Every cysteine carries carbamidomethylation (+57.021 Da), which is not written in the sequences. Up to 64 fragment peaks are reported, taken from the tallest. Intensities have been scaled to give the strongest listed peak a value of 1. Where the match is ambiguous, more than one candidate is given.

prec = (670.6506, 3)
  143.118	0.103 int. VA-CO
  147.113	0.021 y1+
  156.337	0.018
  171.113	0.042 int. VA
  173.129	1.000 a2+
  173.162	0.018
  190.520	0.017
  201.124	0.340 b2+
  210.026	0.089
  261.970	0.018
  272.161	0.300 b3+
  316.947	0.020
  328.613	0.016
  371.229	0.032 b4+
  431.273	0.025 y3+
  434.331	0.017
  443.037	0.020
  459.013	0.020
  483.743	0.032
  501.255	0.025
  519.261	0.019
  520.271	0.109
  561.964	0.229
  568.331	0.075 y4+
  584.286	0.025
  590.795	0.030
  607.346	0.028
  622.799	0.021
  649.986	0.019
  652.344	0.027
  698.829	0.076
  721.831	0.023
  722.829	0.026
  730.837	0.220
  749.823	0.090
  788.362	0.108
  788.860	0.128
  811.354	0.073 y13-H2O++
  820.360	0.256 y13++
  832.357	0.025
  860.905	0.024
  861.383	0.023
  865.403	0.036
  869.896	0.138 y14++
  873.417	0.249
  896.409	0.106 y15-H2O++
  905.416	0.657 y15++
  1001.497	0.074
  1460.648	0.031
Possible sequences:
#1 TVAVYSEQDTGQM(+31.99)HRQK (speculative)

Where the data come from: Derived from Mus musculus. Proteins extracted in 4% SDS, acetone precipitated, reduced/alkylated, LysC/trypsin digested, SDB-RPS StageTip desalted; Easy nLC 1000 with 50 cm C18 column, 240 min gradient, Q Exactive Plus DDA top10 HCD; MaxQuant LFQ. Sample conditions: material: primary hepatocytes; genotype: liver-specific Cluh knockout. The proteins had been digested by trypsin. Note that fragmentation was by HCD.